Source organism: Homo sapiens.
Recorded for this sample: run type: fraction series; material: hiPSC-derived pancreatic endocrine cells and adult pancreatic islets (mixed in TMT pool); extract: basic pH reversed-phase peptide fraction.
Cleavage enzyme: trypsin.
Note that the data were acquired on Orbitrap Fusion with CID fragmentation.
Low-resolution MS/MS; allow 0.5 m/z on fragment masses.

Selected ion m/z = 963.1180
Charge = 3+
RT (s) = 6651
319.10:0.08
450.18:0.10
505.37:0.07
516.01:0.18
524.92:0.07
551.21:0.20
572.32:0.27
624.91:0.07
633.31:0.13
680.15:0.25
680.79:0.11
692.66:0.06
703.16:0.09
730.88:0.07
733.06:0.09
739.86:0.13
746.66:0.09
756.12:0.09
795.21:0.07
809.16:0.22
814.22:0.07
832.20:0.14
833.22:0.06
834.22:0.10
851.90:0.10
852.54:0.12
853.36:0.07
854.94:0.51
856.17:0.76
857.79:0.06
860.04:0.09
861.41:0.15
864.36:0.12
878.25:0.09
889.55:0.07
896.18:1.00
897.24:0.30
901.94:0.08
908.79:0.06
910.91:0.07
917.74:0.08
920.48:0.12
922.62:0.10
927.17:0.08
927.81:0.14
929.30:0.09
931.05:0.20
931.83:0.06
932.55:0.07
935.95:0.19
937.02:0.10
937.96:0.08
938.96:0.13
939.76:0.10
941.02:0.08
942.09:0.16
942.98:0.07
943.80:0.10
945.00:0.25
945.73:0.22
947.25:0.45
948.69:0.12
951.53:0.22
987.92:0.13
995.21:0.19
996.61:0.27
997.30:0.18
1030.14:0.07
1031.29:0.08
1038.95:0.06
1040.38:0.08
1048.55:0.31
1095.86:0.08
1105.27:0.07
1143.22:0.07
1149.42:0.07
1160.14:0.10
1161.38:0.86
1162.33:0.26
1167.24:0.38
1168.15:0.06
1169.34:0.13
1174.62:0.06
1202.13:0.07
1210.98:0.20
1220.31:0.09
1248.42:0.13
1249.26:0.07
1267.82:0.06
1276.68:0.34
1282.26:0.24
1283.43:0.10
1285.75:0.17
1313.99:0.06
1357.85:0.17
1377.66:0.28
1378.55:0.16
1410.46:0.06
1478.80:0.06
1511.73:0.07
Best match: [TMT6plex]-FQGASNLTLSETQNGDVSEETMGSR
Match probability: 90%
Molecular formula: C115[13C]4H192N33[15N]O47S; Precursor error: -6.3 ppm; Matched intensity: 48%; Residues whose order the peaks leave open: F1-A4, S5-N6, L7-T8, Q13-N14, G23-R25
Labelled peaks:
m/z 319.10: y3
m/z 450.18: y4
m/z 551.21: y5
m/z 633.31: b4
m/z 680.15: y6
m/z 703.16: b5-NH3
m/z 730.88: b12-H2O++
m/z 739.86: b12++
m/z 756.12: y14++
m/z 809.16: y7
m/z 834.22: b6
m/z 851.90: b14-H2O++
m/z 854.94: y16-H2O++
m/z 878.25: y8-H2O
m/z 889.55: b15++
m/z 896.18: y8
m/z 897.24: y8 isotope
m/z 920.48: y17++
m/z 929.30: b7-H2O
m/z 947.25: b7 or b16++
m/z 995.21: y9
m/z 996.61: b17++
m/z 1048.55: b8
m/z 1149.42: y11-H2O
m/z 1161.38: b9
m/z 1162.33: b9 isotope
m/z 1167.24: y11
m/z 1168.15: y11 isotope
m/z 1169.34: b20++
m/z 1248.42: b10
m/z 1249.26: b10 isotope
m/z 1377.66: b11
m/z 1378.55: b11 isotope